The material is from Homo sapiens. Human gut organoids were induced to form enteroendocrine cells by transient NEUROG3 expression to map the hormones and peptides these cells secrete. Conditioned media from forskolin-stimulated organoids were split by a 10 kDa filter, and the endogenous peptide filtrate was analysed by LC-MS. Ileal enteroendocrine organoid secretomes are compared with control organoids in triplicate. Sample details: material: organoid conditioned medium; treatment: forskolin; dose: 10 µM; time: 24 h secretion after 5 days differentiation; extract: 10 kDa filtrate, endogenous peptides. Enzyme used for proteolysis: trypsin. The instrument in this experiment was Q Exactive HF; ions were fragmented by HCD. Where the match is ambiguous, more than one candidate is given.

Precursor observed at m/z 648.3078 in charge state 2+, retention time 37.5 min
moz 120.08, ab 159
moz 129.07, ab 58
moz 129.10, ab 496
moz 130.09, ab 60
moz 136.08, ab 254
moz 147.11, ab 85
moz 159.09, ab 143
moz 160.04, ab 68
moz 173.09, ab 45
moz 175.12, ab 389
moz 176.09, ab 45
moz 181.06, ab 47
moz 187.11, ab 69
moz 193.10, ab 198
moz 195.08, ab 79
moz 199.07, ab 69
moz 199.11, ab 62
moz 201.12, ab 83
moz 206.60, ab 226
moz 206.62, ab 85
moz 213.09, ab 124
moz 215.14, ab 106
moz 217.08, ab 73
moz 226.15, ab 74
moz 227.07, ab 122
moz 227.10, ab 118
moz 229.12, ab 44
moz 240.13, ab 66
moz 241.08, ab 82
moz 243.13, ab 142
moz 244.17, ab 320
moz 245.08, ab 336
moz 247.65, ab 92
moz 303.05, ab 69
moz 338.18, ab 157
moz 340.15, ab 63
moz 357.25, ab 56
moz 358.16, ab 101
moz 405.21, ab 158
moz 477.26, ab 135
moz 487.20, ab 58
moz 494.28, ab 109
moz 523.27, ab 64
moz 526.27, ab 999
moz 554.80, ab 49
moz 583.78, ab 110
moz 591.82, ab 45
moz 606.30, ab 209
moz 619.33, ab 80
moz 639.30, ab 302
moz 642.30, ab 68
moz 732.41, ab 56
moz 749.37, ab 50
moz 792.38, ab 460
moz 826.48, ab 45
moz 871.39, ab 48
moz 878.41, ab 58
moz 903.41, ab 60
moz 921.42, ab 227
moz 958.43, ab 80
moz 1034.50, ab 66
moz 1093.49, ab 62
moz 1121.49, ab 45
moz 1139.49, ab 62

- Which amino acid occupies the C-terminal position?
  Arginine, written R.

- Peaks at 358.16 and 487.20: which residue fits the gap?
  The difference is 129.04, which corresponds to glutamate (E), residue mass 129.04.

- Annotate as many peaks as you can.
  136.08 [Y immonium], 159.09 [W immonium], 175.12 [y1], 201.12 [int DL-CO], 215.14 [int LE-CO], 217.08 [a2], 227.07 [b2-H2O], 229.12 [int DL], 243.13 [int LE], 245.08 [b2], 338.18 [y2], 340.15 [b3-H2O], 358.16 [b3], 405.21 [y5^2+], 477.26 [y3-NH3], 487.20 [b4], 494.28 [y3], 526.27 [y7^2+], 583.78 [y8^2+], 606.30 [y4-NH3], 639.30 [prec-H2O^2+], 792.38 [y5-NH3], 921.42 [y6-NH3], 958.43 [b7], 1034.50 [y7-NH3], 1093.49 [a8], 1121.49 [b8]

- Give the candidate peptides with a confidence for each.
  EDLEWERYR (confidence 99%)

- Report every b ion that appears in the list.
  b2, b3, b4, b7 and b8.

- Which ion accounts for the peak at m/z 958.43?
  Ion b7 is the peak at m/z 958.43: the first 7 residues (EDLEWER), charge 1+.

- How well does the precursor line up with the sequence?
  The theoretical value, m/z 648.3044, yields a relative error of +5.3 ppm.

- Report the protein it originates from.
  Secretogranin-1 (CHGB, P05060), residues 355 to 363.